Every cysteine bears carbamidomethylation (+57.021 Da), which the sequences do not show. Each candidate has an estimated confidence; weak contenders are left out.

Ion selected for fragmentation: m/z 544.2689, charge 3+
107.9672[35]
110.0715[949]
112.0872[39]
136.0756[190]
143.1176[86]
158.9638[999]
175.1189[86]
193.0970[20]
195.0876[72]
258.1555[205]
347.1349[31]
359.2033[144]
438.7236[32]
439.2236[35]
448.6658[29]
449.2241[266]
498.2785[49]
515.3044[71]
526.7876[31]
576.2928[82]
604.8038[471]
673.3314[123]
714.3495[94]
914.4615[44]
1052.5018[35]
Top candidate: DGIHGGYSITDRPSR, probability 90%
Theoretical neutral mass: 1629.7859 Da | Error: -0.6 ppm | Intensity explained: 68% | Observed mass: 1629.785 Da
Explained peaks: imm. H (110.07); imm. R-NH3 (112.09); imm. Y (136.08); y1 (175.12); internal HG (195.09); y4²⁺ (258.16); y3 (359.20); y12³⁺ (449.22); y4-NH3 (498.28); y4 (515.30); y10²⁺ (576.29); y11²⁺ (604.80); y12²⁺ (673.33); y6-NH3 (714.35); y8-NH3 (914.46)

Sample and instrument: The sample analysed here came from Rattus norvegicus. Recorded for this sample: method: nanoLC-MS/MS, data-dependent acquisition, label-free. Enzyme: trypsin.